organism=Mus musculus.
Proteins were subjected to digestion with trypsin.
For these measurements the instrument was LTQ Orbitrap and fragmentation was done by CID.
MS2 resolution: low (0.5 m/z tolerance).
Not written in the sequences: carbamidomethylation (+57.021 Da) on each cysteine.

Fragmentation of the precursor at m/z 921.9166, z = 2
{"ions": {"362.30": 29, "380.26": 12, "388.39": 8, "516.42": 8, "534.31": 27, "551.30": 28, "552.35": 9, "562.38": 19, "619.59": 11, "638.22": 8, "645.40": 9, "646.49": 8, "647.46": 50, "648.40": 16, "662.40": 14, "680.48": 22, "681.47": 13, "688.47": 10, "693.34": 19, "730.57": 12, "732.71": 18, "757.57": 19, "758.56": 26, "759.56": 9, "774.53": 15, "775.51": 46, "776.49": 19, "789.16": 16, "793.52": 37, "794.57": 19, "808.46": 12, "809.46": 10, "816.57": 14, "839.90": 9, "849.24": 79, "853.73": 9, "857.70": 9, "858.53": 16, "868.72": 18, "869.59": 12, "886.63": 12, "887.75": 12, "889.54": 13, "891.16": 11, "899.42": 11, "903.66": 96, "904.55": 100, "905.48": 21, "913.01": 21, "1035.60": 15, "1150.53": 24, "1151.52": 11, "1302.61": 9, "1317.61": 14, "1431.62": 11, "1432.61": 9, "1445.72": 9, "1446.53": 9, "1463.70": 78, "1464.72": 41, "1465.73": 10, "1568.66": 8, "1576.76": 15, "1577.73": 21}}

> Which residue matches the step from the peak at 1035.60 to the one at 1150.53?
For a gap of 114.93, the match is aspartate (D), with residue mass 115.03.

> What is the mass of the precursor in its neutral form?
The value is 1841.819 Da, the product of (m/z − 1.00728) and 2.

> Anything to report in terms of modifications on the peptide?
None.

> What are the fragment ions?
b3-H2O+ at 362.30, b3+ at 380.26, b6+ at 693.34, y13++ at 789.16, b7+ at 808.46, b14++ at 849.24, y14++ at 853.73, precursor-H2O++ at 913.01, y8+ at 1035.60, y9+ at 1150.53, y9+ iso1 at 1151.52, b11+ at 1302.61, b12+ at 1431.62, b12+ iso1 at 1432.61, y12-H2O+ at 1445.72, y12-NH3+ at 1446.53, y12+ at 1463.70, y12+ iso1 at 1464.72, b13+ at 1568.66, y13+ at 1576.76

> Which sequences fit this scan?
HELPTDDDSYEEHKK (good)

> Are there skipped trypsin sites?
1: after K14.

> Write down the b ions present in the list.
b3, b6, b7, b11, b12, b13 and b14.